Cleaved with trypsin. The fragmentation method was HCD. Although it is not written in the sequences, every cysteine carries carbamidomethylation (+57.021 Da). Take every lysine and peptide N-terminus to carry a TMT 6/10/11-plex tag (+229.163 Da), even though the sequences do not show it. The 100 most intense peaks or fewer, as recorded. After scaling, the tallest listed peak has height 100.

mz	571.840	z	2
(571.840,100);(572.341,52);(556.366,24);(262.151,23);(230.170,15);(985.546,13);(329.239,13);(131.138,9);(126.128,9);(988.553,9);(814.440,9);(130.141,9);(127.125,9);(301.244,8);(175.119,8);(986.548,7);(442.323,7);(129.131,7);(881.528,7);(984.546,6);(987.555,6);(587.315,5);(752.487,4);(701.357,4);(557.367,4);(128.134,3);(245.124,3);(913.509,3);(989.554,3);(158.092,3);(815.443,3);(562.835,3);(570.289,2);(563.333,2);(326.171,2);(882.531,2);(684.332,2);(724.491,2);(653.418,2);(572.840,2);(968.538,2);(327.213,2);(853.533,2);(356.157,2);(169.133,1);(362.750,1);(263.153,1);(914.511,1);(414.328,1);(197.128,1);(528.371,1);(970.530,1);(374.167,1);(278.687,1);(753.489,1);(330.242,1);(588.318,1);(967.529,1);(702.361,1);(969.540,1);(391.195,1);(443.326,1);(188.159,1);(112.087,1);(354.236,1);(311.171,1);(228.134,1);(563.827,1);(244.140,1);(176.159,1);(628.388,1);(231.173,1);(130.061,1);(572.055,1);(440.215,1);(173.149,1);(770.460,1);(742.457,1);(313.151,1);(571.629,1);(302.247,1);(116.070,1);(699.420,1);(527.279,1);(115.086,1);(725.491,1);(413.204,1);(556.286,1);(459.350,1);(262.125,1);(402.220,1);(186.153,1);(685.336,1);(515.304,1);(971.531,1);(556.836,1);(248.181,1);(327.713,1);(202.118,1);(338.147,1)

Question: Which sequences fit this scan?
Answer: VINPVESR 0.99

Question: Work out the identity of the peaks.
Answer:
m/z 112.087: R-NH3 immonium
m/z 126.128: reporter ion
m/z 127.125: reporter ion
m/z 128.134: reporter ion
m/z 129.131: reporter ion
m/z 130.141: reporter ion
m/z 131.138: reporter ion
m/z 158.092: y1-NH3
m/z 169.133: int. PV-CO
m/z 175.119: y1
m/z 197.128: int. PV
m/z 228.134: int. IN
m/z 230.170: whole tag
m/z 231.173: whole tag iso1
m/z 244.140: y2-H2O
m/z 245.124: y2-NH3
m/z 262.151: y2
m/z 263.153: y2 iso1
m/z 301.244: a1
m/z 302.247: a1 iso1
m/z 311.171: int. NPV
m/z 326.171: int. PVE
m/z 329.239: b1
m/z 330.242: b1 iso1
m/z 374.167: y3-NH3
m/z 391.195: y3
m/z 413.204: int. PVES
m/z 414.328: a2
m/z 440.215: int. NPVE
m/z 442.323: b2
m/z 443.326: b2 iso1
m/z 528.371: a3
m/z 556.366: b3
m/z 557.367: b3 iso1
m/z 562.835: parent-H2O++
m/z 563.333: parent-H2O++ iso1
m/z 571.840: parent++
m/z 572.341: parent++ iso1
m/z 572.840: parent++ iso2
m/z 587.315: y5
m/z 588.318: y5 iso1
m/z 653.418: b4
m/z 684.332: y6-NH3
m/z 685.336: y6-NH3 iso1
m/z 701.357: y6
m/z 702.361: y6 iso1
m/z 724.491: a5
m/z 725.491: a5 iso1
m/z 752.487: b5
m/z 753.489: b5 iso1
m/z 814.440: y7
m/z 815.443: y7 iso1
m/z 853.533: a6
m/z 881.528: b6
m/z 882.531: b6 iso1

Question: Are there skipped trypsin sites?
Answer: No, none.